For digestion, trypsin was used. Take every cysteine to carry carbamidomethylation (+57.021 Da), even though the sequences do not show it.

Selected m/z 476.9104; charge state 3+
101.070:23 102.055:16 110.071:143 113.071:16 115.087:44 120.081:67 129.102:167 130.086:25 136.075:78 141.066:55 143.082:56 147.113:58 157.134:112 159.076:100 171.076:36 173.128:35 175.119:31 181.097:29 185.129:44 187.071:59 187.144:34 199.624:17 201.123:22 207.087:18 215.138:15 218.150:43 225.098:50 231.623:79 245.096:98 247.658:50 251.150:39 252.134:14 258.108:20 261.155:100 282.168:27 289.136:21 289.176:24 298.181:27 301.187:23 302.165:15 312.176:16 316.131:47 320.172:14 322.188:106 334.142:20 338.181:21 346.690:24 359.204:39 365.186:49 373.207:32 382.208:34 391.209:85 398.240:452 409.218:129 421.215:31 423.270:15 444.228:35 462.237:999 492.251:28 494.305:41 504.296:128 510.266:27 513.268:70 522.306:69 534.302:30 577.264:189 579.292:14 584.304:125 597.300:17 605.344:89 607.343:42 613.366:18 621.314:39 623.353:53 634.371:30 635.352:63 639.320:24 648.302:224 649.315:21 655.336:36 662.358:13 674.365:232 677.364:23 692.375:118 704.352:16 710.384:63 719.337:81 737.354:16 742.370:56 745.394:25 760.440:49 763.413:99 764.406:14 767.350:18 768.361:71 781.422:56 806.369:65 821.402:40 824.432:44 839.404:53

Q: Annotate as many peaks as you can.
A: 147.113 (y1 +K) | 218.150 (y2 +A) | 365.186 (y3 +M(+15.99)) | 462.237 (y4 +P) | 231.623 (y4++) | 577.264 (y5 +D) | 289.136 (y5++) | 648.302 (y6 +A) | 719.337 (y7 +A) | 806.369 (y8 +S) | 185.129 (b2 +AL) | 322.188 (b3 +H) | 409.218 (b4 +S) | 522.306 (b5 +I) | 623.353 (b6 +T) | 312.176 (b6++) | 710.384 (b7 +S) | 781.422 (b8 +A) | 391.209 (b8++) | 129.102 (y1-H2O) | 130.086 (y1-NH3) | 201.123 (y2-NH3) | 301.187 (y3-CH4SO) | 398.240 (y4-CH4SO) | 444.228 (y4-H2O) | 199.624 (y4-CH4SO++) | 513.268 (y5-CH4SO) | 584.304 (y6-CH4SO) | 655.336 (y7-CH4SO) | 742.370 (y8-CH4SO) | 504.296 (b5-H2O) | 605.344 (b6-H2O) | 692.375 (b7-H2O) | 346.690 (b7-H2O++) | 763.413 (b8-H2O) | 382.208 (b8-H2O++) | 157.134 (a2) | 494.305 (a5) | 115.087 (int(AA-CO)) | 141.066 (int(SA-H2O)) | 143.082 (int(AA)) | 159.076 (int(SA)) | 187.071 (int(AD)) | 187.144 (int(IT-CO)) | 207.087 (int(HS-H2O)) | 215.138 (int(IT)) | 225.098 (int(HS)) | 245.096 (int(PM(+15.99))) | 251.150 (int(LH)) | 258.108 (int(AAD)) | 316.131 (int(PM(+15.99)A)) | 320.172 (int(LHS-H2O)) | 338.181 (int(LHS)) | 373.207 (int(ITSA)) | 110.071 (Imm-H)

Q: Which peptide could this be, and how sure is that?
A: ALHSITSAADPM(+15.99)AK
Probability correct: 0.99